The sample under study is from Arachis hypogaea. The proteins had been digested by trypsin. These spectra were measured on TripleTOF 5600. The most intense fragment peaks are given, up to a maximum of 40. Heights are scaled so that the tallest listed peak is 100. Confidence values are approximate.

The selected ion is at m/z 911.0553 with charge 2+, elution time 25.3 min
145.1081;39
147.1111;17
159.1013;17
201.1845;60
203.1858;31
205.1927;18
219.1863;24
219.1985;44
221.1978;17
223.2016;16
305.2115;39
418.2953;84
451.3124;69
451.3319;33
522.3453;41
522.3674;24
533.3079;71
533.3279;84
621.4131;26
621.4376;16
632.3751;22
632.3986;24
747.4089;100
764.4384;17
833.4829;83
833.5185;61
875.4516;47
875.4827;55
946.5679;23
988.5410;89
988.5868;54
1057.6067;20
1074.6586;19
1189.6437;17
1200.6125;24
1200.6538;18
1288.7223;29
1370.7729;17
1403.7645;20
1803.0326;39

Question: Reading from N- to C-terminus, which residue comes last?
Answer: It is lysine (K).

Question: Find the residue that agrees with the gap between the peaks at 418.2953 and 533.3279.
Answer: The gap comes to 115.0326. The residue that fits is aspartate (D), residue mass 115.0269.

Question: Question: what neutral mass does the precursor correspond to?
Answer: It comes to 1820.096 Da, via (m/z − 1.00728) × 2.

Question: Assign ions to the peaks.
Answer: tag ion at 305.2115, b1 at 418.2953, y1 at 451.3124, y2 at 522.3453, b2 at 533.3279, y3 at 621.4131, b3 at 632.3986, b4 at 747.4089, y5 at 833.5185, b5 at 875.4827, y7-NH3 at 1057.6067, y7 at 1074.6586, b8 at 1200.6538, y9 at 1288.7223, b10 at 1370.7729, y10 at 1403.7645

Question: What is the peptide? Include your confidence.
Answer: [iTRAQ8plex]-LDVDQLPDVAK[iTRAQ8plex]
Chance of being right: 99%

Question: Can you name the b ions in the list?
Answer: b1, b2, b3, b4, b5, b8 and b10.